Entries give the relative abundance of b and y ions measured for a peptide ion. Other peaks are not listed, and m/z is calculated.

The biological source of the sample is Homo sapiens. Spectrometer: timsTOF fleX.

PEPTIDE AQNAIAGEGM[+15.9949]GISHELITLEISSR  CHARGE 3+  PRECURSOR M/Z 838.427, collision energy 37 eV
[
* 200.10 -> 54 = b2
* 314.15 -> 313 = b3
* 385.18 -> 269 = b4
* 462.27 -> 269 = y4
* 498.27 -> 260 = b5
* 569.30 -> 93 = b6
* 591.31 -> 211 = y5
* 626.33 -> 98 = b7
* 649.36 -> 490 = y11^2+
* 692.88 -> 436 = y12^2+
* 704.39 -> 250 = y6
* 755.37 -> 333 = b8
* 777.93 -> 162 = y14^2+
* 805.44 -> 230 = y7
* 854.92 -> 470 = b17^2+
* 879.96 -> 294 = y16^2+
* 918.53 -> 240 = y8
* 944.48 -> 407 = y17^2+
* 959.43 -> 44 = b10
* 961.99 -> 416 = b19^2+
* 972.99 -> 201 = y18^2+
* 1008.51 -> 999 = y19^2+
* 1031.61 -> 44 = y9
* 1065.05 -> 235 = y20^2+
* 1100.57 -> 255 = y21^2+
* 1126.56 -> 171 = b22^2+
* 1157.59 -> 313 = y22^2+
]

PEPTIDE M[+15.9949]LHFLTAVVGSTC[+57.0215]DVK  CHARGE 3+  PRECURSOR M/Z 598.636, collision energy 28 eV
[
* 518.26 -> 950 = y10^2+
* 545.25 -> 658 = b4
* 622.29 -> 426 = y5
* 709.32 -> 597 = y6
* 759.39 -> 682 = b6
* 766.34 -> 767 = y7
* 830.42 -> 999 = b7
* 865.41 -> 779 = y8
* 929.49 -> 719 = b8
* 964.48 -> 426 = y9
* 1035.51 -> 317 = y10
]

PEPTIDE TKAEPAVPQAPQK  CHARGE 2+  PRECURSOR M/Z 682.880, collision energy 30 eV
[
* 372.22 -> 790 = y3
* 430.23 -> 685 = b4
* 598.32 -> 349 = b6
* 668.37 -> 999 = y6
* 697.39 -> 279 = b7
* 838.48 -> 546 = y8
* 935.53 -> 116 = y9
* 993.54 -> 581 = b10
* 1064.57 -> 302 = y10
* 1135.61 -> 476 = y11
]

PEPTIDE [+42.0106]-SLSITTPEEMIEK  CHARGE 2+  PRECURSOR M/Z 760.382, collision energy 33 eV
[
* 645.35 -> 100 = b6
* 875.42 -> 999 = y7
* 1000.48 -> 381 = b9
* 1190.60 -> 318 = y10
* 1277.63 -> 254 = y11
]

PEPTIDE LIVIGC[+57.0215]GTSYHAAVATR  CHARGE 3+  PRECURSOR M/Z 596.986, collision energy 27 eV
[
* 439.33 -> 605 = b4
* 488.25 -> 515 = y9^2+
* 517.31 -> 636 = y5
* 567.29 -> 898 = y11^2+
* 588.35 -> 959 = y6
* 647.30 -> 636 = y12^2+
* 675.81 -> 969 = y13^2+
* 725.41 -> 596 = y7
* 732.36 -> 999 = y14^2+
* 781.89 -> 787 = y15^2+
]

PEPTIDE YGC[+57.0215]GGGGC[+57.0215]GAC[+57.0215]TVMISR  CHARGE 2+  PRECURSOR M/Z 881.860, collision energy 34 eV
[
* 262.15 -> 999 = y2
* 375.24 -> 680 = y3
* 495.17 -> 888 = b5
* 506.28 -> 763 = y4
* 552.19 -> 250 = b6
* 605.34 -> 153 = y5
* 866.42 -> 791 = y7
* 937.46 -> 347 = y8
* 994.48 -> 250 = y9
* 1325.58 -> 597 = y13
* 1382.60 -> 486 = y14
* 1388.48 -> 125 = b14
]

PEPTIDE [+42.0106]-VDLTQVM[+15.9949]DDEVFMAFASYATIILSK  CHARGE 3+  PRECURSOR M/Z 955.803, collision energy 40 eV
[
* 460.31 -> 253 = y4
* 471.24 -> 329 = b4
* 599.30 -> 379 = b5
* 674.44 -> 708 = y6
* 698.37 -> 480 = b6
* 745.48 -> 557 = y7
* 908.55 -> 417 = y8
* 995.58 -> 999 = y9
* 1066.61 -> 278 = y10
* 1198.08 -> 379 = y21^2+
* 1213.68 -> 405 = y11
* 1248.61 -> 619 = y22^2+
* 1284.72 -> 240 = y12
* 1652.72 -> 392 = b14
]

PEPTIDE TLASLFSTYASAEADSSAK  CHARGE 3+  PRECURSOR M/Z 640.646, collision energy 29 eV
[
* 286.18 -> 433 = b3
* 305.18 -> 278 = y3
* 389.68 -> 821 = y8^2+
* 392.21 -> 333 = y4
* 486.29 -> 566 = b5
* 507.24 -> 233 = y5
* 550.25 -> 999 = y11^2+
* 578.28 -> 722 = y6
* 633.36 -> 466 = b6
* 644.29 -> 267 = y13^2+
* 707.32 -> 655 = y7
* 717.82 -> 789 = y14^2+
* 720.39 -> 400 = b7
* 778.36 -> 211 = y8
* 821.44 -> 522 = b8
* 853.40 -> 522 = y17^2+
* 865.39 -> 910 = y9
* 936.43 -> 677 = y10
* 984.50 -> 866 = b9
* 1055.54 -> 522 = b10
* 1099.49 -> 400 = y11
* 1142.57 -> 422 = b11
* 1200.54 -> 278 = y12
* 1287.57 -> 522 = y13
]

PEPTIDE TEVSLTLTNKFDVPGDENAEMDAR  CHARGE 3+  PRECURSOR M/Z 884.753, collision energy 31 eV
[
* 544.30 -> 335 = b10^2+
* 602.75 -> 664 = y11^2+
* 631.33 -> 241 = b6
* 675.35 -> 999 = b12^2+
* 724.89 -> 583 = b13^2+
* 744.41 -> 148 = b7
* 773.41 -> 261 = b14^2+
* 806.35 -> 134 = y7
* 1011.47 -> 141 = y18^2+
* 1061.99 -> 228 = y19^2+
* 1162.05 -> 537 = y21^2+
* 1204.49 -> 382 = y11
* 1448.76 -> 355 = b13
]

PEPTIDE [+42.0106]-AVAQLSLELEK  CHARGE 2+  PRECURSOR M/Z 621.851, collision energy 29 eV
[
* 276.16 -> 999 = y2
* 612.34 -> 700 = b6
* 725.42 -> 623 = b7
* 831.48 -> 272 = y7
* 959.54 -> 428 = y8
* 967.55 -> 921 = b9
* 1030.58 -> 675 = y9
* 1096.59 -> 324 = b10
]

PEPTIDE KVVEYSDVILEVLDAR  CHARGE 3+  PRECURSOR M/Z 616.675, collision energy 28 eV
[
* 573.34 -> 833 = y5
* 573.82 -> 999 = b10^2+
* 815.46 -> 899 = y7
* 821.40 -> 816 = b7
* 920.47 -> 366 = b8
* 1033.56 -> 466 = b9
]

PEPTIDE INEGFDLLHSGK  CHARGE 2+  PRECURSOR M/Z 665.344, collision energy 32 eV
[
* 291.17 -> 348 = y3
* 357.18 -> 362 = b3
* 414.20 -> 87 = b4
* 428.23 -> 391 = y4
* 541.31 -> 514 = y5
* 654.39 -> 261 = y6
* 676.29 -> 304 = b6
* 769.42 -> 442 = y7
* 789.38 -> 210 = b7
* 902.46 -> 362 = b8
* 916.49 -> 999 = y8
* 973.51 -> 188 = y9
* 1039.52 -> 261 = b9
* 1102.55 -> 644 = y10
* 1126.55 -> 152 = b10
* 1216.60 -> 275 = y11
]

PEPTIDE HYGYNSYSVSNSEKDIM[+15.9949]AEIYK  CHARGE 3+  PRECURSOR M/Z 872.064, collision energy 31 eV
[
* 563.79 -> 755 = y9^2+
* 671.83 -> 859 = y11^2+
* 770.38 -> 837 = y6
* 866.37 -> 465 = b15^2+
* 946.95 -> 581 = y16^2+
* 1129.02 -> 999 = y19^2+
* 1153.01 -> 801 = b20^2+
* 1157.53 -> 639 = y20^2+
* 1234.54 -> 476 = b21^2+
* 1239.06 -> 279 = y21^2+
]

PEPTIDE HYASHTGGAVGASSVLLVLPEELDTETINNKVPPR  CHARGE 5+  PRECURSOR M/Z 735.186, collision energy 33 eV
[
* 369.22 -> 359 = y3
* 377.67 -> 528 = b7^2+
* 468.29 -> 208 = y4
* 491.23 -> 407 = b10^2+
* 519.74 -> 506 = b11^2+
* 555.26 -> 225 = b12^2+
* 596.39 -> 169 = y5
* 598.78 -> 164 = b13^2+
* 634.85 -> 260 = y11^2+
* 642.29 -> 536 = b14^2+
* 691.83 -> 134 = b15^2+
* 692.36 -> 359 = y12^2+
* 710.43 -> 355 = y6
* 748.37 -> 285 = b16^2+
* 748.91 -> 195 = y13^2+
* 804.91 -> 203 = b17^2+
* 813.43 -> 277 = y14^2+
* 824.47 -> 104 = y7
* 854.44 -> 264 = b18^2+
* 877.95 -> 255 = y15^2+
* 882.39 -> 298 = b9
* 926.48 -> 999 = y16^2+
* 937.56 -> 303 = y8
* 981.45 -> 125 = b10
* 983.02 -> 355 = y17^2+
* 1032.55 -> 355 = y18^2+
* 1038.61 -> 216 = y9
* 1089.09 -> 320 = y19^2+
* 1145.64 -> 147 = y20^2+
* 1268.70 -> 195 = y11
* 1383.72 -> 125 = y12
* 1488.31 -> 39 = y29^2+
]